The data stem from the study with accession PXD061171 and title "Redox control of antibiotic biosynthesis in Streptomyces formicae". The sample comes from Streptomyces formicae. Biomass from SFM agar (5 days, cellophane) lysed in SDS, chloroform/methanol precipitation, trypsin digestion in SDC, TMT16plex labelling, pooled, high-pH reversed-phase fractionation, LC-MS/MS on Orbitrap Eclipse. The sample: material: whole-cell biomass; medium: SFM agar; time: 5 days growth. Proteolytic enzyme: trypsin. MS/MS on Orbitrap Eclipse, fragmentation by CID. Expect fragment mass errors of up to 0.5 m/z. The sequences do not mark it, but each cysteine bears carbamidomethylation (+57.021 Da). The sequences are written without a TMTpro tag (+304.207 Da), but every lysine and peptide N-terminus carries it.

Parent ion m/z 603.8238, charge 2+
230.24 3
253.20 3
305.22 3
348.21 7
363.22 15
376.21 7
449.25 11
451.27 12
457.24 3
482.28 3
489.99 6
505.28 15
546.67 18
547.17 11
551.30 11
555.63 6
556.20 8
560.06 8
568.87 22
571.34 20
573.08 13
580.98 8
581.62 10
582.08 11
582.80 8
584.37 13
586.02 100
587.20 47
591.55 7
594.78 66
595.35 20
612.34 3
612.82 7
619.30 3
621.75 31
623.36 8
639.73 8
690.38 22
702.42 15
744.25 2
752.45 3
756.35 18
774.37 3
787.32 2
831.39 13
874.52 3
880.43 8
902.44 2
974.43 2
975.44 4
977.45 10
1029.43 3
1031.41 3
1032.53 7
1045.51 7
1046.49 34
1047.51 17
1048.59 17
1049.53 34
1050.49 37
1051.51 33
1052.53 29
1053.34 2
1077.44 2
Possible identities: {"AEGGAPSSAR": "99%"}
Elemental formula: C43[13C]7H84N14[15N]2O18
Calculated mass: 1205.6325 Da
Intensity explained: 20%
Bond coverage: 7 of 9
Organism: Streptomyces formicae
Precursor neutral mass: 1205.633 Da
Fragment annotation:
702.42 → y8
831.39 → y9
376.21 → b1
505.28 → b2
619.30 → b4
690.38 → b5
787.32 → b6
874.52 → b7
1032.53 → b9
571.34 → y6-NH3
348.21 → a1
594.78 → precursor-H2O++